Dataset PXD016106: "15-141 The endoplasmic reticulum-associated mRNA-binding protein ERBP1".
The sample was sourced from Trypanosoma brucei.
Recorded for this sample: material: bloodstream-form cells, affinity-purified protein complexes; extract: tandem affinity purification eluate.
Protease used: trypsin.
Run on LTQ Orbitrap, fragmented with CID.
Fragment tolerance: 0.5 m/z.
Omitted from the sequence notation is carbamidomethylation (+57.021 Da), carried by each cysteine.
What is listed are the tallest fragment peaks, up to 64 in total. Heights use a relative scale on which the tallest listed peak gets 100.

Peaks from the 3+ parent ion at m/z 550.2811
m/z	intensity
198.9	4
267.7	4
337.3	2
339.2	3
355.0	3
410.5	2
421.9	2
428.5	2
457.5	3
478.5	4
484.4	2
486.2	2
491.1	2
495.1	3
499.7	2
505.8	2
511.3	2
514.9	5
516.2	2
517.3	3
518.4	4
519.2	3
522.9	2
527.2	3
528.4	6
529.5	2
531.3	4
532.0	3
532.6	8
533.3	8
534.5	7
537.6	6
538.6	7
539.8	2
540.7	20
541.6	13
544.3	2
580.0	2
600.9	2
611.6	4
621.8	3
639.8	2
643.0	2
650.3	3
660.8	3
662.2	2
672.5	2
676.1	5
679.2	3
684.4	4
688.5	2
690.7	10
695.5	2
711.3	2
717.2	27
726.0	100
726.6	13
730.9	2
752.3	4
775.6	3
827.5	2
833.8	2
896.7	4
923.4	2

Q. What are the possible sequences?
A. VVAGTEREDASPVYR, 0.99

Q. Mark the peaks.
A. b10++ at 514.9 | y12++ at 690.7 | y13-H2O++ or y13-NH3++ at 717.2 | y13++ at 726.0 | y14++ at 775.6